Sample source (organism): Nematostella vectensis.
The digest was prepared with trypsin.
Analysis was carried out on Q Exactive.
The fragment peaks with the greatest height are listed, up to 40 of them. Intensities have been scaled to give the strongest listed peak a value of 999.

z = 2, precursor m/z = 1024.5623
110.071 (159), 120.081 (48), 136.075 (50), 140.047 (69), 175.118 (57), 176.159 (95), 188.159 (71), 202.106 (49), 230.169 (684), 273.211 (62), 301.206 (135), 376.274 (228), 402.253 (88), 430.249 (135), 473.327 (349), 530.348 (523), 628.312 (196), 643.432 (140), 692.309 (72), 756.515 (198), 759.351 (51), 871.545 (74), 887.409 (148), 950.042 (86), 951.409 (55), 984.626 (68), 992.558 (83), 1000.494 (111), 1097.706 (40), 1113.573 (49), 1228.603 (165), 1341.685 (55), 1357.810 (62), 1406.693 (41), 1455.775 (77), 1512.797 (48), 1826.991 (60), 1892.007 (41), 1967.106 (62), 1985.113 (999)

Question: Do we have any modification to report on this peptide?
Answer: Yes, record a TMT 6/10/11-plex tag on the N-terminus, oxidation on M3 and a TMT 6/10/11-plex tag on K14.

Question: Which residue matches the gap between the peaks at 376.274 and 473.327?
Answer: Gap of 97.053 observed, consistent with residue mass 97.053 for proline (P).

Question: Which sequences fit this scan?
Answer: [TMT6plex]-AEM[Oxidation]DMQILDLLGPK[TMT6plex]
Match probability: 95%

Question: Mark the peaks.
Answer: 230.169 = intact tag; 273.211 = a1; 301.206 = b1; 376.274 = y1; 402.253 = a2; 430.249 = b2; 473.327 = y2; 530.348 = y3; 628.312 = b4-CH4SO; 643.432 = y4; 692.309 = b4; 756.515 = y5; 759.351 = b5-CH4SO; 871.545 = y6; 887.409 = b6-CH4SO; 951.409 = b6; 984.626 = y7; 992.558 = precursor-CH4SO^2; 1000.494 = b7-CH4SO; 1097.706 = y8; 1113.573 = b8-CH4SO; 1228.603 = b9-CH4SO; 1341.685 = b10-CH4SO

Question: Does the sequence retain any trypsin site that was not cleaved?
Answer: No missed cleavages.